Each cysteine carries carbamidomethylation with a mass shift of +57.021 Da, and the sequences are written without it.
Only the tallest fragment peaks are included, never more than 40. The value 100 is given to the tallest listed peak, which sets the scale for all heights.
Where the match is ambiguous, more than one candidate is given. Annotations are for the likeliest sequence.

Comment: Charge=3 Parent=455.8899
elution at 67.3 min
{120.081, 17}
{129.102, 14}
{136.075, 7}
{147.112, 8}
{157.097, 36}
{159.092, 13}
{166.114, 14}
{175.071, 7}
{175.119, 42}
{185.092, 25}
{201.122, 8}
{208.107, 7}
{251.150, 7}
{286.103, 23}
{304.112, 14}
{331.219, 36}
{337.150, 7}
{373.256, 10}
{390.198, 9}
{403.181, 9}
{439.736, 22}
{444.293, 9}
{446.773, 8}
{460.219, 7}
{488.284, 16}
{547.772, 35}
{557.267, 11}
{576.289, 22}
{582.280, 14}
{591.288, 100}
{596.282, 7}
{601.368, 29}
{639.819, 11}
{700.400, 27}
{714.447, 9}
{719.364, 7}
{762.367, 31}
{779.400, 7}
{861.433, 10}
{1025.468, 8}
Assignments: F immonium at 120.081, a2 at 157.097, W immonium at 159.092, y2^2 at 166.114, internal SS at 175.071, y1 at 175.119, b2 at 185.092, internal SSE-H2O at 286.103, internal SSE at 304.112, y2 at 331.219, y5^2 at 390.198, internal SSEV at 403.181, y6^2 at 439.736, y8^2 at 547.772, y4-NH3 at 576.289, y9-H2O^2 at 582.280, y9^2 at 591.288, b10^2 at 596.282, y10^2 at 639.819, y5-NH3 at 762.367, y5 at 779.400, y6-NH3 at 861.433
Best match: SPSSEVWFDRR
Confidence: high
Runners-up: none in contention
Modified residues: none
Formula: C60H88N18O19
Monoisotopic mass: 1364.6473 Da
Precursor error: +0.4 ppm
Species: Homo sapiens

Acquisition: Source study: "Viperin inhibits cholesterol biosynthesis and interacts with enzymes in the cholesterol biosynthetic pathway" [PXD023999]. The biological source of the sample is Homo sapiens. Conditions of this sample: strain: HEK293T; material: cells; genotype: 3x-FLAG-viperin overexpression; treatment: anti-FLAG pull-down; extract: anti-FLAG immunoprecipitation. Protease: trypsin. Mass spectrometer: Orbitrap Fusion. Fragmentation method: HCD.